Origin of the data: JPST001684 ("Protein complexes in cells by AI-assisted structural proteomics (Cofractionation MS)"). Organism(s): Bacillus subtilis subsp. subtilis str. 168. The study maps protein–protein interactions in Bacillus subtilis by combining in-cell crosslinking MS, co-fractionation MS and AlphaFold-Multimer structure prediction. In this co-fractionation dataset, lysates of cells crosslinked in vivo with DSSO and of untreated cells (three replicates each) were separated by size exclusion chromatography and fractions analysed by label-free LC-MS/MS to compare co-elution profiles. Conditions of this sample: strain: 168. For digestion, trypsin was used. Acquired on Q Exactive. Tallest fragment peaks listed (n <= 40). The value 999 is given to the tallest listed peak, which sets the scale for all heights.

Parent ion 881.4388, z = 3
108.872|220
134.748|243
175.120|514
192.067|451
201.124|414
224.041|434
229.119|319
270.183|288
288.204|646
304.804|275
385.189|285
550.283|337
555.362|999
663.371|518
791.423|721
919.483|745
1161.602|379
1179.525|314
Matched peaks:
555.362,y5
919.483,b7
791.423,b6
288.204,y2
663.371,b5
175.120,y1
1161.602,b9
550.283,b4
Best candidate: RMYVLQQLEDAQTSYNM[Oxidation]PAVLR
Confidence: high, 90%
Modifications: oxidation on M17
Elemental formula: C114H184N32O36S2
Precursor mass error: -1.8 ppm
Matched intensity: 60%
Backbone bonds with an ion: 8 of 21
Source protein: Surfactin synthase subunit 1 (srfAA, P27206)
Residues: 2109-2130
Organism: Bacillus subtilis
Order taken from the database: R1-V4, L8-E9, D10-M17, P18-V20